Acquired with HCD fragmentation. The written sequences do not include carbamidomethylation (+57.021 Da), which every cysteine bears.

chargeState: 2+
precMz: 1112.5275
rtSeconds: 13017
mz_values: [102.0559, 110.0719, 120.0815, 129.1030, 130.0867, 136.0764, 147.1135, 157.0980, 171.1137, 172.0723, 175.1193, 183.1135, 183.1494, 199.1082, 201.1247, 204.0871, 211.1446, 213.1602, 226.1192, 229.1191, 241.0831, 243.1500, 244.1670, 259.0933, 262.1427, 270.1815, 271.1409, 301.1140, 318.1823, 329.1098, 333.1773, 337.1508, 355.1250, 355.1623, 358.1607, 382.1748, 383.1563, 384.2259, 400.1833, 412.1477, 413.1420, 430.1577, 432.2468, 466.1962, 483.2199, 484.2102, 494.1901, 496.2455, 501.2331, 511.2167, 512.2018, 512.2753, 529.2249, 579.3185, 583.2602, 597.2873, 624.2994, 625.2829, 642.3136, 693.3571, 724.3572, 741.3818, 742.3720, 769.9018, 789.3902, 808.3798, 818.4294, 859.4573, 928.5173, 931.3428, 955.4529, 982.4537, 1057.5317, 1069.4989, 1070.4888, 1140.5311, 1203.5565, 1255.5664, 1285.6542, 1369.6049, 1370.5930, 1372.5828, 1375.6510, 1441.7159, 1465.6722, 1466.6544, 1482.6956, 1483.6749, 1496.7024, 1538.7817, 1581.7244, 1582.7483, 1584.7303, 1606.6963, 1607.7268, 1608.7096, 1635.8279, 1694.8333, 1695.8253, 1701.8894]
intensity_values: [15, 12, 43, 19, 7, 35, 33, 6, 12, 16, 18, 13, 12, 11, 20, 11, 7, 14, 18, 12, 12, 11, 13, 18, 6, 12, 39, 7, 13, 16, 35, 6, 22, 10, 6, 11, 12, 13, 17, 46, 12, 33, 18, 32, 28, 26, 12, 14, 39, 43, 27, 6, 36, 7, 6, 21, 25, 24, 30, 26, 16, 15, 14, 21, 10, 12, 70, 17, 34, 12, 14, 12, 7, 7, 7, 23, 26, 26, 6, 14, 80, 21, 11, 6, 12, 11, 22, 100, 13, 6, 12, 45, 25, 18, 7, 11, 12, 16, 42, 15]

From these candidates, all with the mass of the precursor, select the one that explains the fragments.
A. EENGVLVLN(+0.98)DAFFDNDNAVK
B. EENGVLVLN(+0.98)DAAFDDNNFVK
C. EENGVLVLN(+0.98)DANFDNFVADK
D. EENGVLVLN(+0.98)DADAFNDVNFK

C
The b and y ions that match come to 13 for A, 13 for B, 20 for C and 13 for D.

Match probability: 0.99
Fragment ions:
| m/z | ion |
|---|---|
| 102.0559 | a1 |
| 120.0815 | immonium F |
| 129.1030 | y1-18 |
| 130.0867 | y1-17 |
| 147.1135 | y1 |
| 157.0980 | internal-GV |
| 171.1137 | internal-VA |
| 172.0723 | internal-NG |
| 201.1247 | internal-LN(+0.98)-28 |
| 213.1602 | internal-VL |
| 229.1191 | internal-LN(+0.98) |
| 241.0831 | b2-18 |
| 259.0933 | b2 |
| 262.1427 | y2 |
| 270.1815 | internal-GVL |
| 271.1409 | internal-NGV |
| 301.1140 | internal-ENG |
| 318.1823 | internal-FVA |
| 333.1773 | y3 |
| 355.1250 | b3-18 |
| 384.2259 | internal-NGVL |
| 400.1833 | internal-ENGV |
| 412.1477 | b4-18 |
| 430.1577 | b4 |
| 432.2468 | y4 |
| 501.2331 | a5 |
| 511.2167 | b5-18 |
| 512.2018 | b5-17 |
| 529.2249 | b5 |
| 579.3185 | y5 |
| 624.2994 | b6-18 |
| 625.2829 | b6-17 |
| 642.3136 | b6 |
| 693.3571 | y6 |
| 724.3572 | b7-17 |
| 741.3818 | b7 |
| 808.3798 | y7 |
| 955.4529 | y8 |
| 1069.4989 | y9 |
| 1140.5311 | y10 |
| 1255.5664 | y11 |
| 1370.5930 | y12 |
| 1465.6722 | y13-18 |
| 1466.6544 | y13-17 |
| 1483.6749 | y13 |
| 1582.7483 | y14 |
| 1695.8253 | y15 |